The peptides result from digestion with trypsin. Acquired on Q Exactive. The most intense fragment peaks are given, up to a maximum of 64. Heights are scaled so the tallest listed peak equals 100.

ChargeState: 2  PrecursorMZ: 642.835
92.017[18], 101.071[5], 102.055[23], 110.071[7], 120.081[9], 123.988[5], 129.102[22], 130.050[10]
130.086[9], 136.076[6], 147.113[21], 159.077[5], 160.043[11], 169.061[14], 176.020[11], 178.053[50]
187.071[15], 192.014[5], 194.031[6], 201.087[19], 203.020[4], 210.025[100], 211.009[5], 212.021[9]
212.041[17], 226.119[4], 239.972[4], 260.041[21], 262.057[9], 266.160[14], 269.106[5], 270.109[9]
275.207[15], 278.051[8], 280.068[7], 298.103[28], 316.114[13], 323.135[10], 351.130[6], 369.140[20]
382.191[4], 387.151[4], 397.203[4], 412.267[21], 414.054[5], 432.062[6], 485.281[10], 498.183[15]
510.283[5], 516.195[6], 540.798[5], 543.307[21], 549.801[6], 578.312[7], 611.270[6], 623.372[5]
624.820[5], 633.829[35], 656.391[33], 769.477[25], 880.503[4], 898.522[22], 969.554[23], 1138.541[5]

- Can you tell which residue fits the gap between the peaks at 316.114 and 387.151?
  Peak-to-peak difference 71.037; matches alanine (A), residue mass 71.037.

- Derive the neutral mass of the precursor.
  1283.655 Da, obtained as 2 × (m/z − 1.00728).

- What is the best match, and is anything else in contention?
  EGEAEILMHKK
Est. probability: 99%

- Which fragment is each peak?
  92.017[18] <n/a>, 101.071[5] <n/a>, 102.055[23] <a1>, 110.071[7] <H immonium>, 120.081[9] <n/a>, 123.988[5] <n/a>, 129.102[22] <y1-18>, 130.050[10] <n/a>
130.086[9] <y1-17>, 136.076[6] <n/a>, 147.113[21] <y1>, 159.077[5] <a2>, 160.043[11] <n/a>, 169.061[14] <b2-18>, 176.020[11] <n/a>, 178.053[50] <n/a>
187.071[15] <b2>, 192.014[5] <n/a>, 194.031[6] <n/a>, 201.087[19] <int EA>, 203.020[4] <n/a>, 210.025[100] <n/a>, 211.009[5] <n/a>, 212.021[9] <n/a>
212.041[17] <n/a>, 226.119[4] <n/a>, 239.972[4] <n/a>, 260.041[21] <n/a>, 262.057[9] <n/a>, 266.160[14] <int HK>, 269.106[5] <int MH>, 270.109[9] <n/a>
275.207[15] <y2>, 278.051[8] <n/a>, 280.068[7] <n/a>, 298.103[28] <b3-18>, 316.114[13] <b3>, 323.135[10] <n/a>, 351.130[6] <n/a>, 369.140[20] <b4-18>
382.191[4] <int LMH>, 387.151[4] <b4>, 397.203[4] <int MHK>, 412.267[21] <y3>, 414.054[5] <n/a>, 432.062[6] <n/a>, 485.281[10] <y8(2+)>, 498.183[15] <b5-18>
510.283[5] <int LMHK>, 516.195[6] <b5>, 540.798[5] <y9-18(2+)>, 543.307[21] <y4>, 549.801[6] <y9(2+)>, 578.312[7] <y10(2+)>, 611.270[6] <b6-18>, 623.372[5] <n/a>
624.820[5] <n/a>, 633.829[35] <p-18(2+)>, 656.391[33] <y5>, 769.477[25] <y6>, 880.503[4] <y7-18>, 898.522[22] <y7>, 969.554[23] <y8>, 1138.541[5] <n/a>

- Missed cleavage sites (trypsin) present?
  1 missed, following K10.

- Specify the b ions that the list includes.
  b2, b3, b4 and b5.